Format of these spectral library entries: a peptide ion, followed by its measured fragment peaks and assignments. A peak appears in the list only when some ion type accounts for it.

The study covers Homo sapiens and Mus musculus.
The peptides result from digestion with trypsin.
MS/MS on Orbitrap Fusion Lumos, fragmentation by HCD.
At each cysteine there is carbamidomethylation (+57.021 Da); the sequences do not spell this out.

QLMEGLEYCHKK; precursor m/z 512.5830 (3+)
```
147.113  42 y1
214.155  29 a2
224.140  19 b2-18
225.124  10 b2-17
233.096  20 int. ME-28
242.150  10 b2
261.091  26 int. ME
266.162  12 int. HK
275.208  14 y2
318.112  17 int. MEG
356.164  20 b3-17
368.184  21 y5(2+)
412.267  21 y3
423.700  21 y6-18(2+)
432.706  16 y6(2+)
489.247  11 y7(2+)
506.580  100 prec-18(3+)
517.759  88 y8(2+)
541.245  50 b5-18
572.298  35 y4
573.275  59 y9-18(2+)
582.280  69 y9(2+)
589.256  10 int. YCHK
647.800  75 y10(2+)
654.331  32 b6-18
695.318  9 b11(2+)
735.361  67 y5
783.371  24 b7-18
846.392  17 y6-18
864.403  61 y6
1034.509  30 y8
1163.550  13 y9
```
Conf.: 99%

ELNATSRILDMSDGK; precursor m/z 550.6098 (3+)
```
147.113  30 y1
204.134  40 y2
215.139  61 a2
225.124  13 b2-18
339.167  44 b3-18
406.194  13 y4
537.234  27 y5
561.285  38 y10(2+)
611.810  96 y11(2+)
647.327  65 y12(2+)
652.261  40 y6
695.347  12 y13-18(2+)
695.837  16 y13-17(2+)
704.350  100 y13(2+)
765.344  16 y7
```
Conf.: 99%

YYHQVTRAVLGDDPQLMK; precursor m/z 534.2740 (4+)
```
147.113  27 y1
226.119  21 int. PQ
266.125  6 int. HQ
278.154  26 y2
299.139  16 a2
300.165  16 y5-17(2+)
301.130  10 int. YH
308.678  71 y5(2+)
339.203  24 int. PQL
391.238  30 y3
401.167  8 int. LGDD
464.193  25 b3
470.244  9 int. PQLM
474.739  10 b7(2+)
501.286  7 y4-18
502.270  22 y4-17
510.257  57 b8(2+)
519.297  19 y4
559.791  58 b9(2+)
592.253  10 b4
603.321  8 y16(3+)
616.347  100 y5
644.844  20 b11(2+)
691.320  7 b5
702.358  45 b12(2+)
731.376  10 y6
750.866  10 b13-18(2+)
751.365  12 b13-17(2+)
759.871  43 b13(2+)
760.372  44 b13(2+) iso1
835.949  7 y15(2+)
872.426  7 b15(2+)
903.424  10 y8
1019.507  7 b8
1118.573  12 b9
```
Conf.: 99%

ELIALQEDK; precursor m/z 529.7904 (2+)
```
147.113  21 y1
215.139  58 a2
225.124  14 b2-18
243.134  28 b2
262.140  9 y2
338.208  28 b3-18
391.183  12 y3
409.244  12 b4-18
501.231  12 y4-18
502.215  14 y4-17
519.241  27 y4
632.325  45 y5
703.362  100 y6
816.446  44 y7
```
Conf.: 99%